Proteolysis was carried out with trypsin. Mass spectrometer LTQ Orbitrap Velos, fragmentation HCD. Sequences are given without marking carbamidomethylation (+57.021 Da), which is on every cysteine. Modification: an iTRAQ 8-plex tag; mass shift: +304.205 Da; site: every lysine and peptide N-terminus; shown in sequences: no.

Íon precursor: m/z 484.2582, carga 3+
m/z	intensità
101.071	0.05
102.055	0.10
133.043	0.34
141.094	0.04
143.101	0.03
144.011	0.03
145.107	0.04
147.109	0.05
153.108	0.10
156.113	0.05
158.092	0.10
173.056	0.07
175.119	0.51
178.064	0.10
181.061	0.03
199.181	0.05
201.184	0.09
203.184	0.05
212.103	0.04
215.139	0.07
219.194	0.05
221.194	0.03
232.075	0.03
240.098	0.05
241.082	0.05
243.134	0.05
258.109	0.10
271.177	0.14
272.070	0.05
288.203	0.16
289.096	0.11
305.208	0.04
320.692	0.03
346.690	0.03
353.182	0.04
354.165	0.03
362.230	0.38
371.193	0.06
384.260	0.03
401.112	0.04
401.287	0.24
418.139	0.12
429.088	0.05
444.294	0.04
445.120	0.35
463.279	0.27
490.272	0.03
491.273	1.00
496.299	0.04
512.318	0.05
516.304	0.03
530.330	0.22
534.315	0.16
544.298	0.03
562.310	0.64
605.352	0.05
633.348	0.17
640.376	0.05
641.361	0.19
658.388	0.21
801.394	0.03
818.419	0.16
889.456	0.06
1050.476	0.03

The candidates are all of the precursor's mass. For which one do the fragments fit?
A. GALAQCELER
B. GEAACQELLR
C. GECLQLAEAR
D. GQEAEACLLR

The answer is B. b and y ion matches: 2 for A, 12 for B, 3 for C and 5 for D.

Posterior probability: 0.99
Ions assigned: 175.119: y1 +R; 288.203: y2 +L; 401.287: y3 +L; 530.330: y4 +E; 658.388: y5 +Q; 818.419: y6 +C; 889.456: y7 +A; 362.230: b1 +G; 491.273: b2 +E; 562.310: b3 +A; 633.348: b4 +A; 1050.476: b7 +CQE; 158.092: y1-NH3; 271.177: y2-NH3; 384.260: y3-NH3; 512.318: y4-H2O; 640.376: y5-H2O; 641.361: y5-NH3; 320.692: y5-H2O++; 801.394: y6-NH3; 544.298: b3-H2O; 463.279: a2; 534.315: a3; 605.352: a4; 215.139: internal EL-CO; 232.075: internal AC; 240.098: internal QE-H2O; 243.134: internal EL; 258.109: internal QE; 289.096: internal CQ; 353.182: internal QEL-H2O; 371.193: internal QEL; 418.139: internal CQE; 101.071: imm Q; 102.055: imm E; 133.043: imm C(cam); 305.208: whole tag